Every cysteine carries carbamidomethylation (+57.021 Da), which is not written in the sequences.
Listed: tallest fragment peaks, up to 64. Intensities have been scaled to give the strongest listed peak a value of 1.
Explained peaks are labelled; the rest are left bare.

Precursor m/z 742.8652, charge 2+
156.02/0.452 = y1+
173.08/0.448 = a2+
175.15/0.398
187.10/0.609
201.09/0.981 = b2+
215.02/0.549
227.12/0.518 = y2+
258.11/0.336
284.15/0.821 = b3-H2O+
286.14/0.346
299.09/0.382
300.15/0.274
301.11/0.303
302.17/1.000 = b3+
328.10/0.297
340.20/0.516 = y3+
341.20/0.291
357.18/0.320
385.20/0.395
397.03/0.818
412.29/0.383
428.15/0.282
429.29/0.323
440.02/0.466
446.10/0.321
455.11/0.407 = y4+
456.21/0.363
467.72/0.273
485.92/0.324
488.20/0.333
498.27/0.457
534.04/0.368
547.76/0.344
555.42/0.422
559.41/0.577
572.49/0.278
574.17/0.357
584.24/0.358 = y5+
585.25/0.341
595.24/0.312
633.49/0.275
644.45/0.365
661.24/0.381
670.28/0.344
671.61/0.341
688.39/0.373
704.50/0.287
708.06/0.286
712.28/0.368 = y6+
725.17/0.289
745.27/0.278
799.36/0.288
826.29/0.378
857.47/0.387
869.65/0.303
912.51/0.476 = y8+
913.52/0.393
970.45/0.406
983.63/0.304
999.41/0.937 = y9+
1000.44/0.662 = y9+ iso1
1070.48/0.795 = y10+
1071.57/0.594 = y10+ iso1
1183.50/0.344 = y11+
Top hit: AETLASSLQEDLAH, confident
PTMs: none; Intensity explained: 36%; Bond coverage: 11 of 13; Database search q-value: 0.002; Source protein: Cytospin-A (SPECC1L, Q69YQ0); Specificity: one end was not made by the enzyme; Order not shown by the fragments: A1-E2, S7-L8

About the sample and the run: Source species: Homo sapiens. Recorded for this sample: strain: iPSC-derived neural progenitor line GM8330-8; material: nuclear fraction; treatment: CHD8 immunoprecipitation (antibody NB100-60417, N-terminal); extract: co-immunoprecipitate, in-gel trypsin digest. The protease here was trypsin. Instrument and fragmentation method: Orbitrap Fusion, HCD. Fragments were measured at unit resolution, so match them within 0.5 m/z.